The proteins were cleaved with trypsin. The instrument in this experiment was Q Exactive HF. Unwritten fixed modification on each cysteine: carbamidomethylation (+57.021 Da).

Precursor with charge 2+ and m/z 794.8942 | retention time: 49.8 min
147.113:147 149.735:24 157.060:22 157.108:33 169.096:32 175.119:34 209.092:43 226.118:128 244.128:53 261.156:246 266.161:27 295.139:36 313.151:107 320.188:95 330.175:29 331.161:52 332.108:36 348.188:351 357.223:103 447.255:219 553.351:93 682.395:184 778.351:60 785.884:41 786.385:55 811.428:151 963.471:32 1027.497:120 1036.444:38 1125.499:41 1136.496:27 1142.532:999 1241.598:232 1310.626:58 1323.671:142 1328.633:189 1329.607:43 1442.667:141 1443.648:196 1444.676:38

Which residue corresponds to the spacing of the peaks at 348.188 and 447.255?
gap=99.067; residue=valine (V); residue mass=99.068

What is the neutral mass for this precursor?
(m/z − 1.00728) × 2 = 1587.774 Da.

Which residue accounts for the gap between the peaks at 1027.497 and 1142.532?
Measured gap 115.035 versus residue mass 115.027: a match to aspartate (D).

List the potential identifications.
RISPVEESEDVSNK
Confidence in the match: 0.99
Alternative assignments: none

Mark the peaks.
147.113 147 y1+
149.735 24 none
157.060 22 none
157.108 33 none
169.096 32 none
175.119 34 none
209.092 43 none
226.118 128 none
244.128 53 y2-NH3+
261.156 246 y2+
266.161 27 none
295.139 36 none
313.151 107 none
320.188 95 none
330.175 29 y3-H2O+
331.161 52 y3-NH3+
332.108 36 int. SED
348.188 351 y3+
357.223 103 b3+
447.255 219 y4+
553.351 93 b5+
682.395 184 b6+
778.351 60 y7+
785.884 41 parent-H2O++
786.385 55 parent-NH3++
811.428 151 b7+
963.471 32 none
1027.497 120 b9+
1036.444 38 y9+
1125.499 41 b10-NH3+
1136.496 27 none
1142.532 999 b10+
1241.598 232 b11+
1310.626 58 b12-H2O+
1323.671 142 none
1328.633 189 b12+
1329.607 43 none
1442.667 141 b13+
1443.648 196 none
1444.676 38 none

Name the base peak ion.
It is b10+ at m/z 1142.532: the first 10 residues (RISPVEESED), charge 1+.